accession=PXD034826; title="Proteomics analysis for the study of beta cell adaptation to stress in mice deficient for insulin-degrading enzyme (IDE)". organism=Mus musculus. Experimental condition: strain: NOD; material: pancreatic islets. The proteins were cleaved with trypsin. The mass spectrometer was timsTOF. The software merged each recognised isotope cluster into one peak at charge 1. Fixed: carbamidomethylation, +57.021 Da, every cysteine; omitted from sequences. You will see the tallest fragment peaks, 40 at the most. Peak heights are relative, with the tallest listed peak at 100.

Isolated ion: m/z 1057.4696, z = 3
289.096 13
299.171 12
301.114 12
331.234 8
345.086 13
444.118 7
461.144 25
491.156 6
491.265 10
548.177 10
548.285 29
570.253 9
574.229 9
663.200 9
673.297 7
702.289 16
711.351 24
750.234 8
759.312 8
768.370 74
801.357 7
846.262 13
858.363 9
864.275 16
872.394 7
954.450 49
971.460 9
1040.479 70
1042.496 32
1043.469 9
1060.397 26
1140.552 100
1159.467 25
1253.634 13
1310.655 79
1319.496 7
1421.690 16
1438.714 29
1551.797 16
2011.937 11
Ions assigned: 331.234 y3+ | 491.265 y4+ | 548.285 y5+ | 711.351 y6+ | 768.370 y7+ | 954.450 y8+ | 1140.552 y10+ | 1253.634 y11+ | 1310.655 y12+ | 1438.714 y13+ | 1551.797 y14+ | 2011.937 y18+ | 491.156 b4+ | 548.177 b5+ | 663.200 b6+ | 750.234 b7+ | 864.275 b9+ | 1060.397 b11+ | 1159.467 b12+ | 1319.496 b13+ | 1421.690 y13-NH3+ | 345.086 b3-H2O+ | 846.262 b9-H2O+ | 289.096 internal CQ | 299.171 internal GQL | 301.114 internal QGD | 461.144 internal CQGD
Best hit: DSCQGDSGGPVVCN[Deamidated]GQLQGIVSWGYGCALK
How sure: highly likely, 90%
Lower-ranked matches: DSCQGDSGGPVVCNGQ[Deamidated]LQGIVSWGYGCALK, less likely, 5%
Molecular formula: C132H204N38O47S3; Monoisotopic mass: 3169.3903 Da; Error: -1.1 ppm; Backbone bonds with an ion: 19 of 29